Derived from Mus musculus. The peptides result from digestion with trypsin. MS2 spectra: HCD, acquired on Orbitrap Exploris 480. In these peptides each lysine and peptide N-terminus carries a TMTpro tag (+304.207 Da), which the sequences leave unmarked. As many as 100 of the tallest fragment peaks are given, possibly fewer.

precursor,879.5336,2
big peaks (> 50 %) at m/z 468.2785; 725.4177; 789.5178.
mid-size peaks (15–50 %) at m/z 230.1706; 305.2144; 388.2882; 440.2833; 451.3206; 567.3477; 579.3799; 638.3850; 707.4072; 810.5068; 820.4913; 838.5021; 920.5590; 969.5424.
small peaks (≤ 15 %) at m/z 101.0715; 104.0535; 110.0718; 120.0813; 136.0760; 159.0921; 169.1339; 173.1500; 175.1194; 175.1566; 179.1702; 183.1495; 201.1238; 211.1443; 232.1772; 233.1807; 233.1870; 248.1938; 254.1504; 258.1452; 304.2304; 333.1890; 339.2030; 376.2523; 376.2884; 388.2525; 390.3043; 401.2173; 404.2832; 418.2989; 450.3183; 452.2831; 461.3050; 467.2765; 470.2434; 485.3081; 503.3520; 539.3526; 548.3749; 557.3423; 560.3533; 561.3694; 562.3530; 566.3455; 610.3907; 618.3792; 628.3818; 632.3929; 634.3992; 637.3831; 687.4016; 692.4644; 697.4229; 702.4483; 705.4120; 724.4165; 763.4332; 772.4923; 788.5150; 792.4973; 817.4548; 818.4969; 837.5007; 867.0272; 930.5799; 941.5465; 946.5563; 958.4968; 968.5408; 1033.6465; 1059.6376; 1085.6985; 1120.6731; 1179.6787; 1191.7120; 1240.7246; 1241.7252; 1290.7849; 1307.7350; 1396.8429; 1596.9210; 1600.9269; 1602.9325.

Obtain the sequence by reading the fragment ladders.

Precursor m/z = 879.5336, charge = 2+, neutral mass = 1757.053 Da.

The y ladder begins at 19.018 (water plus a proton) and is read from the C-terminus:
y1 451.3206: +432.3028 = K(+304.21)
y2 579.3799: +128.0593 = Q
y3 692.4644: +113.0845 = L/I
y4 789.5178: +97.0534 = P
y5 920.5590: +131.0412 = M
y6 1033.6465: +113.0875 = L/I
y7 1120.6731: +87.0266 = S
y8 1191.7120: +71.0389 = A
y9 1290.7849: +99.0729 = V
Interval from the last y ion to the full peptide (MH+): 467.28 = Y with the terminal +304.21

b-ion ladder, read starting at the N-terminus, from a single proton (1.007):
b1 468.2785: +467.2712 = Y with the terminal +304.21
b2 567.3477: +99.0692 = V
b3 638.3850: +71.0373 = A
b4 725.4177: +87.0327 = S
b5 838.5021: +113.0844 = L/I
b6 969.5424: +131.0403 = M
b8 1179.6787: +210.1363 = a mass that would fit L/I + P
b9 1307.7350: +128.0563 = Q
Going from the last b ion to the whole peptide (MH+ minus water): 432.31 = K(+304.21)

With a calculated mass of 1757.041 Da, YVASLMPLQK is the matched peptide. These steps cannot tell L from I.

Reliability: 99%
Matched peaks: 451.3206 (y1), 579.3799 (y2), 692.4644 (y3), 789.5178 (y4), 920.5590 (y5), 1033.6465 (y6), 1120.6731 (y7), 1191.7120 (y8), 1290.7849 (y9), 468.2785 (b1), 567.3477 (b2), 638.3850 (b3), 725.4177 (b4), 838.5021 (b5), 969.5424 (b6), 1179.6787 (b8), 1307.7350 (b9), 561.3694 (y2-H2O), 562.3530 (y2-NH3), 772.4923 (y4-NH3), 637.3831 (y9-NH3++), 707.4072 (b4-H2O), 820.4913 (b5-H2O), 440.2833 (a1), 539.3526 (a2), 610.3907 (a3), 697.4229 (a4), 810.5068 (a5), 941.5465 (a6), 183.1495 (int(PL-CO)), 201.1238 (int(SL)), 211.1443 (int(PL)), 258.1452 (int(VAS)), 339.2030 (int(PLQ)), 470.2434 (int(MPLQ)), 101.0715 (imm(Q)), 104.0535 (imm(M)), 136.0760 (imm(Y)), 305.2144 (cleaved tag)